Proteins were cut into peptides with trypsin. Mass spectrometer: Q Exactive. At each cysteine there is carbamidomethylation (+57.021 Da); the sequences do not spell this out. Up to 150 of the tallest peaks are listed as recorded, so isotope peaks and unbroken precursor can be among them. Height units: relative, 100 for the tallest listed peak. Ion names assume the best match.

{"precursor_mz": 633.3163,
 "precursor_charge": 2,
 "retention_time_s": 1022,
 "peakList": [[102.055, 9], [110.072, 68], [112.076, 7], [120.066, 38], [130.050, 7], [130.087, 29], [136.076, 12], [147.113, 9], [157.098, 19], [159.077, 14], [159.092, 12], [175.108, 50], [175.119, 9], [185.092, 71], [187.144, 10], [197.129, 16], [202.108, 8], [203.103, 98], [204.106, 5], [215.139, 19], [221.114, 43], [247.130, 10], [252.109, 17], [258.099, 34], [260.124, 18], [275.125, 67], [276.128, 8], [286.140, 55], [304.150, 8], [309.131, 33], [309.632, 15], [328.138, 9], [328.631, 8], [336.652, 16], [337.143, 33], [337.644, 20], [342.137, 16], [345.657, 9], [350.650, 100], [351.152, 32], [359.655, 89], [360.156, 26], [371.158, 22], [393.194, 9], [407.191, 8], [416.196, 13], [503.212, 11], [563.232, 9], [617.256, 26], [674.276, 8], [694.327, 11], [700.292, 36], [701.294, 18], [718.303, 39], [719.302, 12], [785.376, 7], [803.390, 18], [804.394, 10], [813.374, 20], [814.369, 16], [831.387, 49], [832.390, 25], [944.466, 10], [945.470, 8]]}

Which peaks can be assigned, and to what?
ion	m/z
b6-H2O++	350.650
y2-H2O	203.103
b6++	359.655
imm(H)	110.072
b2	275.125
b7	831.387
y2	221.114
b6	718.303
y1	120.066
b6-H2O	700.292
b5++	309.131
b6-H2O++ isotope	351.152
b5	617.256
b6++ isotope	360.156
b7 isotope	832.390
b3-H2O	371.158
b7-H2O	813.374
TL internal	215.139
a7	803.390
b6-H2O isotope	701.294
HN internal	252.109
TL-H2O internal	197.129
b5++ isotope	309.632
b7++	416.196
b6 isotope	719.302
b4	503.212
a2	247.130
TL-CO internal	187.144
b8	944.466
a7 isotope	804.394
y1-H2O	102.055
b2 isotope	276.128
b8 isotope	945.470
y3-H2O	304.150
b7-H2O++	407.191
y2-H2O isotope	204.106

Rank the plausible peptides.
#1 HHNNNTLITTT (prob. 99%)

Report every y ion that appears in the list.
y1 and y2.

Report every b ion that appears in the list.
b2, b4, b5, b6, b7 and b8.

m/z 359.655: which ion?
The signal at m/z 359.655 is annotated b6++: the first 6 residues (HHNNNT), charge 2+.